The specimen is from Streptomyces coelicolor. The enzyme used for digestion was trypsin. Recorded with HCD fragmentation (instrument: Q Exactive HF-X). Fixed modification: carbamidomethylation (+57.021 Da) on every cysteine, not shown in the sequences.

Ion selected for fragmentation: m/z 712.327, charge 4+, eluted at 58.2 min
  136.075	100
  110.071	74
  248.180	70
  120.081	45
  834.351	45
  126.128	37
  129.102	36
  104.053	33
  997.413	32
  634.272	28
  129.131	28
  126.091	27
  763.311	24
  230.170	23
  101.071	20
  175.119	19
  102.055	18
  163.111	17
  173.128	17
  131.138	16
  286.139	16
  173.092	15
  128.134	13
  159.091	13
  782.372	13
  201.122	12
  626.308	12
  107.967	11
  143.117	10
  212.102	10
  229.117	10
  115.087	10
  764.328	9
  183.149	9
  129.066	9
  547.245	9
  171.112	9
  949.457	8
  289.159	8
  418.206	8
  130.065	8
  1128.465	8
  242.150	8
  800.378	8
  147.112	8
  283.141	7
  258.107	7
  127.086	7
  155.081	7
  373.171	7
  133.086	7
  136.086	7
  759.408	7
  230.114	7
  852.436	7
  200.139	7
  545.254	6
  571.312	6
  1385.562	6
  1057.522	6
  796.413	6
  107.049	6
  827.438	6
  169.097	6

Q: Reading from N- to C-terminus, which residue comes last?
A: Arginine, i.e. R.

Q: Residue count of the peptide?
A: 25 residues.

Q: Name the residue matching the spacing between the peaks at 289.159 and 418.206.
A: The separation is 129.047, consistent with glutamate (E) at residue mass 129.043.

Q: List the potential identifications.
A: {"DK[Acetyl]SATVSSMIQTAVEQMYAESEENR": "99%"}

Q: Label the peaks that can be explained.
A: y1 175.119 | y2 289.159 | y3 418.206 | y4 547.245 | y5 634.272 | y6 763.311 | y7 834.351 | y8 997.413 | y9 1128.465 | y11 1385.562 | b2 286.139 | b3 373.171 | b5 545.254 | b6-H2O 626.308 | b8-H2O 800.378 | Q immonium 101.071 | E immonium 102.055 | M immonium 104.053 | K(ac)-NH3 immonium 126.091 | Y immonium 136.075 | K(ac) immonium 143.117